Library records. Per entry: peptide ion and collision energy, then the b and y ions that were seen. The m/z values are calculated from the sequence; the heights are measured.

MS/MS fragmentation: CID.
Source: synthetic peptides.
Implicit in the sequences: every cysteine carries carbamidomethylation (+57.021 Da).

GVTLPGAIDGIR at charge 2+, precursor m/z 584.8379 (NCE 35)
#1 175.119/1 (y1)
#2 258.145/9 (b3)
#3 288.203/1 (y2)
#4 345.224/2 (y3)
#5 351.201/1 (y7++)
#6 371.229/18 (b4)
#7 399.727/13 (y8++)
#8 456.269/6 (y9++)
#9 460.251/3 (y4)
#10 468.282/2 (b5)
#11 506.793/8 (y10++)
#12 525.303/1 (b6)
#13 573.336/3 (y5)
#14 596.340/1 (b7)
#15 644.373/1 (y6)
#16 701.394/3 (y7)
#17 709.424/2 (b8)
#18 798.447/100 (y8)
#19 824.451/1 (b9)
#20 881.473/1 (b10)
#21 911.531/3 (y9)
#22 994.557/2 (b11)
#23 1012.579/3 (y10)

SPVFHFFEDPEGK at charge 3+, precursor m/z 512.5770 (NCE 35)
#1 147.113/1 (y1)
#2 167.092/1 (y3++)
#3 185.092/6 (b2)
#4 204.134/8 (y2)
#5 215.618/1 (y4++)
#6 273.132/1 (y5++)
#7 284.160/5 (b3)
#8 333.177/1 (y3)
#9 358.182/3 (b6++)
#10 411.187/2 (y7++)
#11 430.230/47 (y4)
#12 431.229/14 (b4)
#13 484.722/23 (y8++)
#14 496.237/6 (b8++)
#15 545.257/11 (y5)
#16 553.751/58 (b9++)
#17 568.288/8 (b5)
#18 602.277/1 (b10++)
#19 626.785/36 (y10++)
#20 666.798/14 (b11++)
#21 674.299/11 (y6)
#22 676.320/100 (y11++)
#23 695.309/1 (b12++)
#24 715.356/2 (b6)
#25 724.846/13 (y12++)
#26 821.368/6 (y7)
#27 862.425/2 (b7)
#28 968.436/3 (y8)
#29 991.467/1 (b8)
#30 1105.495/1 (y9)
#31 1106.494/3 (b9)
#32 1203.547/1 (b10)

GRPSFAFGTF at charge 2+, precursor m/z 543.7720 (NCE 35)
#1 166.086/20 (y1)
#2 214.130/7 (b2)
#3 267.134/13 (y2)
#4 273.145/1 (b5++)
#5 311.183/1 (b3)
#6 324.155/9 (y3)
#7 382.198/2 (b7++)
#8 398.215/3 (b4)
#9 410.709/4 (b8++)
#10 461.233/100 (b9++)
#11 471.224/17 (y4)
#12 515.261/7 (y9++)
#13 616.320/29 (b6)
#14 689.329/2 (y6)
#15 763.389/31 (b7)
#16 776.361/1 (y7)
#17 820.410/22 (b8)
#18 873.414/16 (y8)
#19 921.458/37 (b9)

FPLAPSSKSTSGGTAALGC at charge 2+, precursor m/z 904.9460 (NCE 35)
#1 349.154/8 (y3)
#2 358.213/8 (b3)
#3 420.191/5 (y4)
#4 429.250/30 (b4)
#5 458.250/1 (b9++)
#6 491.228/3 (y5)
#7 526.302/2 (b5)
#8 552.290/1 (b11++)
#9 555.266/1 (y12++)
#10 592.276/2 (y6)
#11 609.312/1 (b13++)
#12 613.334/4 (b6)
#13 642.298/1 (y14++)
#14 649.297/3 (y7)
#15 659.836/3 (b14++)
#16 690.825/21 (y15++)
#17 695.354/3 (b15++)
#18 700.366/5 (b7)
#19 706.319/6 (y8)
#20 726.343/11 (y16++)
#21 730.873/14 (b16++)
#22 782.885/3 (y17++)
#23 787.415/31 (b17++)
#24 793.351/8 (y9)
#25 815.925/8 (b18++)
#26 828.461/10 (b8)
#27 831.412/11 (y18++)
#28 894.399/1 (y10)
#29 915.493/2 (b9)
#30 981.431/5 (y11)
#31 1016.541/9 (b10)
#32 1103.573/15 (b11)
#33 1109.526/6 (y12)
#34 1160.595/5 (b12)
#35 1196.558/4 (y13)
#36 1217.616/7 (b13)
#37 1283.590/4 (y14)
#38 1318.664/10 (b14)
#39 1380.642/100 (y15)
#40 1389.701/18 (b15)
#41 1451.679/16 (y16)
#42 1460.738/25 (b16)
#43 1564.764/5 (y17)
#44 1573.822/6 (b17)
#45 1630.844/3 (b18)
#46 1661.816/1 (y18)